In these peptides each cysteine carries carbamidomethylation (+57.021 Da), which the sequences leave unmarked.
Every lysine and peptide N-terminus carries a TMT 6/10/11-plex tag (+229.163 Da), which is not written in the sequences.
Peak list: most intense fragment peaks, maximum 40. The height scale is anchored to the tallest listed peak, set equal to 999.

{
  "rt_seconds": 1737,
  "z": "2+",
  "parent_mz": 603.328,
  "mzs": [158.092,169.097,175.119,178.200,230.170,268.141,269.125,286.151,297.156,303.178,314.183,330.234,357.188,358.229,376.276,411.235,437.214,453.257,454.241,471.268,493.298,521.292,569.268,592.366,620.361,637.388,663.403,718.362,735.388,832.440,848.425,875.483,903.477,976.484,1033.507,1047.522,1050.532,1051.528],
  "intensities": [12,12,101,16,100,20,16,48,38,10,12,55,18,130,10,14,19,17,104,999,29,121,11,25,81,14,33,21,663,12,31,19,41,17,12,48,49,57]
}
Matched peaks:
175.119 y1
303.178 y2
471.268 y4
848.425 y7
358.229 b1
521.292 b2
620.361 b3
735.388 b4
832.440 b5
903.477 b6
158.092 y1-17
286.151 y2-17
357.188 y3-17
453.257 y4-18
454.241 y4-17
569.268 y5-17
718.362 b4-17
330.234 a1
493.298 a2
592.366 a3
875.483 a6
169.097 int(PA)
297.156 int(PAQ)
230.170 tag ion
Matches:
  QYVDPAQR (prob. 0.99)
Modifications: only the fixed ones; Explained intensity: 89%; Bonds covered: 7 of 7; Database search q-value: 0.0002; Source protein: Methyltransferase-like 26 (Mettl26, Q9DCS2); Residues: 20-27; Precursor neutral mass: 1204.641 Da; Residues the ladder does not order: none

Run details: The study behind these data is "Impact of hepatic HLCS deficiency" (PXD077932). Source species: Mus musculus. Experimental condition: run type: fraction series; material: liver; genotype: Hlcs floxed; time: 24 h fasted; tmt mix: eGFP-injected control and iCre-injected Hlcs liver knockout; fraction: 10. Proteolytic enzyme: trypsin. Instrument used: Orbitrap Fusion Lumos. Fragmentation used: HCD.